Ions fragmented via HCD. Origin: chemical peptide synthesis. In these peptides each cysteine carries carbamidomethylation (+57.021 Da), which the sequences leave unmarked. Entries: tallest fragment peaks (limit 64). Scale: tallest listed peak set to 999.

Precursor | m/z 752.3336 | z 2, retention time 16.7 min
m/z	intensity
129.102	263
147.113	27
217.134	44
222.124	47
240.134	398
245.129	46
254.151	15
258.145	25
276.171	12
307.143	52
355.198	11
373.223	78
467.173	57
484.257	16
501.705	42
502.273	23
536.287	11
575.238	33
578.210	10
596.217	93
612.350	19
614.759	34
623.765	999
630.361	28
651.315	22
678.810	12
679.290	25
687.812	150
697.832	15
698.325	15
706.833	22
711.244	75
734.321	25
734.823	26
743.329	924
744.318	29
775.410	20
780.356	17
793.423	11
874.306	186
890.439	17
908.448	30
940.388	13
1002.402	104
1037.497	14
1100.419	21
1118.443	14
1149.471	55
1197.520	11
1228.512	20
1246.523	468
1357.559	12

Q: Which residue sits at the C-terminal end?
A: K (lysine).

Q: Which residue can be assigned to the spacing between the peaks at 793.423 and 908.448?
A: Measured gap 115.025 versus residue mass 115.027: a match to aspartate (D).

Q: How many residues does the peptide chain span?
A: Residues: 11.

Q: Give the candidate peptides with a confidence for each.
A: EKPFKYDECCK
ID confidence: high, 99%
Lower-ranked matches: n/a

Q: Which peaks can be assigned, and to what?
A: y9^2 (623.77), parent-H2O^2 (743.33), y9 (1246.52), b2-H2O (240.13), y1-H2O (129.10), y6 (874.31), y10^2 (687.81), y7 (1002.40), y4 (596.22), internal-KPF (373.22), y5 (711.24), y3 (467.17), y8 (1149.47), y2 (307.14), internal-PF (245.13), internal-PF-CO (217.13), y7^2 (501.71), y9-H2O^2 (614.76), y8^2 (575.24), b7 (908.45), b5 (630.36), y1 (147.11), b2 (258.15), internal-PFKYD (651.32), b6-H2O (775.41), y9-H2O (1228.51), b5-H2O (612.35), b7-H2O (890.44), internal-PFKYDE (780.36), b4-H2O (484.26), b8 (1037.50), y10-H2O^2 (678.81), internal-FK (276.17), b10 (1357.56), b9 (1197.52), internal-PFKY (536.29), b6 (793.42), b3 (355.20), y4-H2O (578.21)